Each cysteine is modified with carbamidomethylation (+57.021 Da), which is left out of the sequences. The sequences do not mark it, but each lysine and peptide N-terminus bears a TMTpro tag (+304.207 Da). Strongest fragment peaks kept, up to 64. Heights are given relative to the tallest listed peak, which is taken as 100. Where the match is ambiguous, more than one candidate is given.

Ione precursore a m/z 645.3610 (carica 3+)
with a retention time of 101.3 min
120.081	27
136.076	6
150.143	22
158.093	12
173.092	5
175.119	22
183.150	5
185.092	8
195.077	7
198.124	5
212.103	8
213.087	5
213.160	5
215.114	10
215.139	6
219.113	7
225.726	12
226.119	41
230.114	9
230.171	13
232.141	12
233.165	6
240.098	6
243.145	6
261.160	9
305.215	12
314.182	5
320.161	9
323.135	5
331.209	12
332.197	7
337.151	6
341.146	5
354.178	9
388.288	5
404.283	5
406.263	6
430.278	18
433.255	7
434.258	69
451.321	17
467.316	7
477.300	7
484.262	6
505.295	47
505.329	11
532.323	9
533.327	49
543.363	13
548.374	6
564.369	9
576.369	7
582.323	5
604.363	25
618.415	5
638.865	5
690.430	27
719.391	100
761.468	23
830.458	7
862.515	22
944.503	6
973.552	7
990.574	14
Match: EAVDPQQTAFIVVGR (high)
Modified residues: only the fixed ones | Molecular formula: C80[13C]7H141N21[15N]2O26 | Monoisotopic mass: 1933.0594 Da | Mass error: +0.9 ppm | Matched intensity: 72% | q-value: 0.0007 | Source protein: Phosphoacetylglucosamine mutase (Pgm3, A6I1U8) | Organism: Rattus norvegicus | Observed mass: 1933.061 Da
Annotated peaks:
120.081	27 (Imm-F)
136.076	6 (n/a)
150.143	22 (n/a)
158.093	12 (y1-NH3)
173.092	5 (internal-TA)
175.119	22 (y1)
183.150	5 (n/a)
185.092	8 (internal-DP-CO)
195.077	7 (n/a)
198.124	5 (internal-PQ-CO)
212.103	8 (internal-QT-H2O)
213.087	5 (internal-DP)
213.160	5 (internal-IV)
215.114	10 (y2-NH3)
215.139	6 (n/a)
219.113	7 (internal-AF)
225.726	12 (n/a)
226.119	41 (internal-PQ)
230.114	9 (internal-QT)
230.171	13 (n/a)
232.141	12 (y2)
233.165	6 (internal-FI-CO)
240.098	6 (n/a)
243.145	6 (n/a)
261.160	9 (internal-FI)
305.215	12 (intact tag)
314.182	5 (y3-NH3)
320.161	9 (internal-TAF)
323.135	5 (n/a)
331.209	12 (y3)
332.197	7 (internal-AFI)
337.151	6 (n/a)
341.146	5 (internal-DPQ)
354.178	9 (internal-PQQ)
388.288	5 (n/a)
404.283	5 (n/a)
406.263	6 (a1)
430.278	18 (y4)
433.255	7 (n/a)
434.258	69 (b1)
451.321	17 (n/a)
467.316	7 (n/a)
477.300	7 (a2)
484.262	6 (n/a)
505.295	47 (b2)
505.329	11 (n/a)
532.323	9 (n/a)
533.327	49 (n/a)
543.363	13 (y5)
548.374	6 (n/a)
564.369	9 (n/a)
576.369	7 (a3)
582.323	5 (n/a)
604.363	25 (b3)
618.415	5 (n/a)
638.865	5 (n/a)
690.430	27 (y6)
719.391	100 (b4)
761.468	23 (y7)
830.458	7 (n/a)
862.515	22 (y8)
944.503	6 (b6)
973.552	7 (y9-NH3)
990.574	14 (y9)

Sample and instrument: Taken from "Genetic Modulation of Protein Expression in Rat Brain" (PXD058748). The biological source of the sample is Rattus norvegicus. Sample conditions: material: whole brain. The digest was prepared with trypsin. Acquisition details: instrument Orbitrap Fusion, fragmentation HCD.